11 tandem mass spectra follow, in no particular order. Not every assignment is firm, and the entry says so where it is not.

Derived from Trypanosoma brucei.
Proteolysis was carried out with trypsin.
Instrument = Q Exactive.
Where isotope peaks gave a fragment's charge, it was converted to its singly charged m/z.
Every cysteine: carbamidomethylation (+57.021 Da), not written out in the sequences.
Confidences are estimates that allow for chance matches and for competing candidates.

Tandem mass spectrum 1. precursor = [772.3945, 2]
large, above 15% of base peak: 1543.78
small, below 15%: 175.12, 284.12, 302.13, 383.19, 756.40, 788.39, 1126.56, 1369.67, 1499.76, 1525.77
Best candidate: (+42.01)-SATVAQRPSTAQER (confidence 60%)
Fragment ions:
* 175.12 = y1 +R
* 788.39 = y7
* 302.13 = b3 +(+42.01)-SAT
* 756.40 = b7
* 1369.67 = b13
* 1126.56 = y10-NH3
* 284.12 = b3-H2O
* 383.19 = b4-H2O
* 1543.78 = p

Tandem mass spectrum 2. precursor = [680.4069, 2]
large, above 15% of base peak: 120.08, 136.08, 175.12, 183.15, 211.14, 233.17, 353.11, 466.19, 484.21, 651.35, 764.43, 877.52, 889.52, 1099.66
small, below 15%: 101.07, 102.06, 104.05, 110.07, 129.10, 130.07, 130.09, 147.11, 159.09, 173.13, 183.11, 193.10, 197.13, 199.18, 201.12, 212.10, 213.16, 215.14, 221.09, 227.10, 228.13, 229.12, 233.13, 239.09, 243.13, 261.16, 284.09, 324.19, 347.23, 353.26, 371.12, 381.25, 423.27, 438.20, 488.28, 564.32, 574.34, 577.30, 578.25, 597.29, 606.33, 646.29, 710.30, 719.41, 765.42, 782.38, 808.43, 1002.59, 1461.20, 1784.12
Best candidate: LFPIGLLQMSIK (confidence 99%)
Molecular formula: C65H110N14O15S
Precursor mass error: -0.2 ppm
Fragment ions:
* 147.11 = y1 +K
* 347.23 = y3 +SI
* 606.33 = y5 +QM
* 719.41 = y6 +L
* 889.52 = y8 +GL
* 1002.59 = y9 +I
* 1099.66 = y10 +P
* 261.16 = b2 +LF
* 129.10 = y1-H2O
* 130.09 = y1-NH3
* 233.17 = a2
* 173.13 = int. SI-CO
* 183.11 = int. SI-H2O
* 183.15 = int. PI-CO
* 201.12 = int. SI
* 211.14 = int. PI
* 381.25 = int. PIGL
* 101.07 = imm Q
* 104.05 = imm M
* 120.08 = imm F

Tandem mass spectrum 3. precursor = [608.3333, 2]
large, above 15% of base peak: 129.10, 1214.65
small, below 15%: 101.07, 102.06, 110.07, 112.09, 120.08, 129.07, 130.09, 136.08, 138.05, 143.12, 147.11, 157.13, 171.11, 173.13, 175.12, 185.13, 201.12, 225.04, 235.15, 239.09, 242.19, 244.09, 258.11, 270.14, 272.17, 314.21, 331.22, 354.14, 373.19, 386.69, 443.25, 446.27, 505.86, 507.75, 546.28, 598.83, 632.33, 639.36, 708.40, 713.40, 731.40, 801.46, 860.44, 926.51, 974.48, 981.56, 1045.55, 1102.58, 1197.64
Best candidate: LKNEVDQLEK (confidence 90%)
Molecular formula: C52H90N14O19
Precursor mass error: +1.1 ppm
Fragment ions:
* 147.11 = y1 +K
* 632.33 = y5
* 731.40 = y6 +V
* 860.44 = y7 +E
* 974.48 = y8 +N
* 1102.58 = y9 +K
* 242.19 = b2 +LK
* 129.10 = y1-H2O
* 130.09 = y1-NH3
* 101.07 = imm Q
* 102.06 = imm E

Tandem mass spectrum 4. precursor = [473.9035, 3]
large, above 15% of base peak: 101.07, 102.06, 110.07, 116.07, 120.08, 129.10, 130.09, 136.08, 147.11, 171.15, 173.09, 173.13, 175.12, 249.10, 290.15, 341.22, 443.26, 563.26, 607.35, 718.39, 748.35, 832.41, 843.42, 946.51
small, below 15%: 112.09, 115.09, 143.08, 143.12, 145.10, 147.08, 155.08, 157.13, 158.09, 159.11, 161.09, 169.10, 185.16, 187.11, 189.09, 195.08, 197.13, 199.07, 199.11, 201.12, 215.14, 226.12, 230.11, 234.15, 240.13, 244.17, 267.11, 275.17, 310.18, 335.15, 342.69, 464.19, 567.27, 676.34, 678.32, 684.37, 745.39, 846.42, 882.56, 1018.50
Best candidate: VVDTEKTELDDR (confidence 90%)
Molecular formula: C58H98N16O25
Precursor mass error: -0.2 ppm
Fragment ions:
* 175.12 = y1 +R
* 290.15 = y2 +D
* 748.35 = y6
* 158.09 = y1-NH3
* 171.15 = a2
* 102.06 = imm E
* 112.09 = imm R-NH3

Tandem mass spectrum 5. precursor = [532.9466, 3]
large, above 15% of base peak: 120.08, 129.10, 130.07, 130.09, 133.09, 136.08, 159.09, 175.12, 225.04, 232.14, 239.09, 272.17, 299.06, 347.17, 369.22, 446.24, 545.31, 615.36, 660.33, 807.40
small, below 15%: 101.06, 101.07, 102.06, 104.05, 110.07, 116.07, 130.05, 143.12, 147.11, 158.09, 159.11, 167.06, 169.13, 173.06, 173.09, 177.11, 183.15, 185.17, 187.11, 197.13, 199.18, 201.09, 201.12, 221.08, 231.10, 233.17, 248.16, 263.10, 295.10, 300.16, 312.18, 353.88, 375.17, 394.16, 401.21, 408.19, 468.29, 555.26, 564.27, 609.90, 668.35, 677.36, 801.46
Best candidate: IITEYAVFDVVDGR (confidence 99%)
Molecular formula: C73H113N17O23
Precursor mass error: -1.0 ppm
Fragment ions:
* 175.12 = y1 +R
* 232.14 = y2 +G
* 347.17 = y3 +D
* 446.24 = y4 +V
* 545.31 = y5 +V
* 660.33 = y6 +D
* 807.40 = y7 +F
* 158.09 = y1-NH3
* 199.18 = a2
* 102.06 = imm E
* 120.08 = imm F
* 136.08 = imm Y

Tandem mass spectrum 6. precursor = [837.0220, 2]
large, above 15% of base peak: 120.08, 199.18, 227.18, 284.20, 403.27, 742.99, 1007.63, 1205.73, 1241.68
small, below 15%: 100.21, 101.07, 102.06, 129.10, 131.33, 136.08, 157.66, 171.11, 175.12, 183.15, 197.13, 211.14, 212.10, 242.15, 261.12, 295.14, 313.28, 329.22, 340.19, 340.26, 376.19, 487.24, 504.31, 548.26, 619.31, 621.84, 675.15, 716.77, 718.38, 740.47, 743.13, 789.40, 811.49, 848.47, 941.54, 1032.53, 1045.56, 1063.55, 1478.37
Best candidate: ILLQPTPVAPLLELR (confidence 99%)
Molecular formula: C79H137N19O20
Precursor mass error: +0.4 ppm
Fragment ions:
* 175.12 = y1 +R
* 740.47 = y6
* 1007.63 = y9 +PVA
* 504.31 = y9 2+
* 1205.73 = y11 +PT
* 227.18 = b2 +IL
* 340.26 = b3 +L
* 199.18 = a2
* 171.11 = int. VA
* 183.15 = int. PL-CO
* 197.13 = int. PV
* 211.14 = int. PL
* 242.15 = int. LQ
* 101.07 = imm Q
* 102.06 = imm E

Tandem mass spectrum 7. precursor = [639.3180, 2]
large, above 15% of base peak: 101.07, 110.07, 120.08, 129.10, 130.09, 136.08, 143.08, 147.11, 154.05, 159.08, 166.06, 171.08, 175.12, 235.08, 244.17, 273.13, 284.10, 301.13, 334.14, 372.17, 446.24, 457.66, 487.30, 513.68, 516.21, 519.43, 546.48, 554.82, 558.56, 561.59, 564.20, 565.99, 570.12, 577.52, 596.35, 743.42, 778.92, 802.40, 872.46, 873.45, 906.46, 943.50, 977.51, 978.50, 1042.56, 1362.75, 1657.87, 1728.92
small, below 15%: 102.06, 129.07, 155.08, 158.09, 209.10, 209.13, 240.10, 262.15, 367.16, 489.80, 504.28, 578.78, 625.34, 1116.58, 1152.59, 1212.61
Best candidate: YHAAANSTAFPK (confidence 80%); alternatively SM(+15.99)VAEQQALQR isolated at M+1 (confidence 10%)
Another sequence also explains some of the peaks.
Fragment ions, assuming the first:
* 147.11 = y1 +K
* 244.17 = y2 +P
* 906.46 = y9
* 977.51 = y10 +A
* 301.13 = b2 +YH
* 372.17 = b3 +A
* 129.10 = y1-H2O
* 130.09 = y1-NH3
* 273.13 = a2
* 110.07 = imm H
* 120.08 = imm F
* 136.08 = imm Y

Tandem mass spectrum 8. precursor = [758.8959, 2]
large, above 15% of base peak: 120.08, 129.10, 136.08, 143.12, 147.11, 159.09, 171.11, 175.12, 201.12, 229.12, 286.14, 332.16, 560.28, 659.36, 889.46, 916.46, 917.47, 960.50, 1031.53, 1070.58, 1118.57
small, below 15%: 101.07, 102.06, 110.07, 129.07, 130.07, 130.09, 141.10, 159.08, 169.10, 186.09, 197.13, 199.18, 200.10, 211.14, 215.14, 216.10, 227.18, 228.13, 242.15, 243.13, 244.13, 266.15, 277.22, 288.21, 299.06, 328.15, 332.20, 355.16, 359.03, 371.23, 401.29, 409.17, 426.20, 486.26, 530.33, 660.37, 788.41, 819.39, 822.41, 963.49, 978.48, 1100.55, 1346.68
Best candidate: GLDLSAATEEELLR (confidence 99%)
Molecular formula: C64H109N17O25
Precursor mass error: -0.5 ppm
Fragment ions:
* 175.12 = y1 +R
* 288.21 = y2 +L
* 401.29 = y3 +L
* 530.33 = y4 +E
* 788.41 = y6 +EE
* 889.46 = y7 +T
* 960.50 = y8 +A
* 1031.53 = y9 +A
* 1118.57 = y10 +S
* 1346.68 = y12 +DL
* 171.11 = b2 +GL
* 286.14 = b3 +D
* 486.26 = b5 +LS
* 1100.55 = y10-H2O
* 143.12 = a2
* 159.08 = int. SA
* 199.18 = int. LL-CO
* 201.12 = int. LS
* 215.14 = int. EL-CO
* 227.18 = int. LL
* 229.12 = int. LD
* 243.13 = int. EL
* 102.06 = imm E

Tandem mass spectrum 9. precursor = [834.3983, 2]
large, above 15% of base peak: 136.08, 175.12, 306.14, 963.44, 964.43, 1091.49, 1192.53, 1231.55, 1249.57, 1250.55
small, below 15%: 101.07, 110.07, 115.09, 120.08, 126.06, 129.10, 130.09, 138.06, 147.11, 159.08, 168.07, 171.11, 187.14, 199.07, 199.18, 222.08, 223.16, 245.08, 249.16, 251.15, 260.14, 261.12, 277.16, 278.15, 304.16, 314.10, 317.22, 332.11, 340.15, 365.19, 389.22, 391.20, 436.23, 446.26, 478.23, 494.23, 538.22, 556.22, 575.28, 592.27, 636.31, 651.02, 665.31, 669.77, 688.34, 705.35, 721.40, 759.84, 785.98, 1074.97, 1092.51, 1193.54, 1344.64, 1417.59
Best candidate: AAYLGTQEEINSSER (confidence 99%)
Molecular formula: C69H110N20O28
Precursor mass error: +1.3 ppm
Fragment ions:
* 175.12 = y1 +R
* 304.16 = y2 +E
* 391.20 = y3 +S
* 478.23 = y4 +S
* 592.27 = y5 +N
* 1091.49 = y9
* 1192.53 = y10 +T
* 1249.57 = y11 +G
* 306.14 = b3 +AAY
* 705.35 = b7
* 963.44 = b9 +EE
* 1231.55 = y11-H2O
* 1344.64 = y12-H2O
* 115.09 = a2
* 278.15 = a3
* 159.08 = int. GT
* 171.11 = int. LG
* 101.07 = imm Q
* 136.08 = imm Y

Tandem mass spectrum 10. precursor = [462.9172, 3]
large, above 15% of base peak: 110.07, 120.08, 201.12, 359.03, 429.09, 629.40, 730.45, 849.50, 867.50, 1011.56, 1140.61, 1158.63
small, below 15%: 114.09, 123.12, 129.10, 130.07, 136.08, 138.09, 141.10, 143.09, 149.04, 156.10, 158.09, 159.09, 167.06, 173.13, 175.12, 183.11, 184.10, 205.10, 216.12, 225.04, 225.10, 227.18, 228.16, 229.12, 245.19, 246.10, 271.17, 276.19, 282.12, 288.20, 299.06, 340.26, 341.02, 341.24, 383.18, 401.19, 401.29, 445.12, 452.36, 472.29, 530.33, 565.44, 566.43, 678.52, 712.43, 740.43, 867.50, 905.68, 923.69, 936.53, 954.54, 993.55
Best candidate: DLFGSHTVELLR (confidence 99%)
Molecular formula: C62H99N17O19
Precursor mass error: -0.4 ppm
Fragment ions:
* 175.12 = y1 +R
* 288.20 = y2 +L
* 401.29 = y3 +L
* 530.33 = y4 +E
* 629.40 = y5 +V
* 730.45 = y6 +T
* 867.50 = y7 +H
* 954.54 = y8 +S
* 1011.56 = y9 +G
* 1158.63 = y10 +F
* 229.12 = b2 +DL
* 158.09 = y1-NH3
* 271.17 = y2-NH3
* 712.43 = y6-H2O
* 849.50 = y7-H2O
* 936.53 = y8-H2O
* 993.55 = y9-H2O
* 1140.61 = y10-H2O
* 201.12 = a2
* 205.10 = int. FG
* 225.10 = int. SH
* 227.18 = int. LL
* 282.12 = int. GSH
* 110.07 = imm H
* 120.08 = imm F

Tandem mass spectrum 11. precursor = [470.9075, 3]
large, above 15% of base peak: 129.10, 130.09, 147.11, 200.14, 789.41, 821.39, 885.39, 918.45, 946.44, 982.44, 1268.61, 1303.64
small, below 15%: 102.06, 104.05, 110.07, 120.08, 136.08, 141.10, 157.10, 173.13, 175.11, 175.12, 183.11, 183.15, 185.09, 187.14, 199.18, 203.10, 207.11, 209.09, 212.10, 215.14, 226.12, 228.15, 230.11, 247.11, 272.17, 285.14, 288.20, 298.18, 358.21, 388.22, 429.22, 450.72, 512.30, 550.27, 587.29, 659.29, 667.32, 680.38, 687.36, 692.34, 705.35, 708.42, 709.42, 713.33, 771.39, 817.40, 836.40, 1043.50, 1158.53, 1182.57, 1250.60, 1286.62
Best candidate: TTILPPEAHM(+15.99)ER (confidence 90%)
Molecular formula: C60H99N17O20S
Precursor mass error: +2.4 ppm
Fragment ions:
* 175.12 = y1 +R
* 659.29 = y5
* 885.39 = y7 +PE
* 982.44 = y8 +P
* 203.10 = b2 +TT
* 821.39 = y7-CH4SO
* 918.45 = y8-CH4SO
* 185.09 = b2-H2O
* 298.18 = b3-H2O
* 175.11 = a2
* 102.06 = imm E
* 104.05 = imm M
* 110.07 = imm H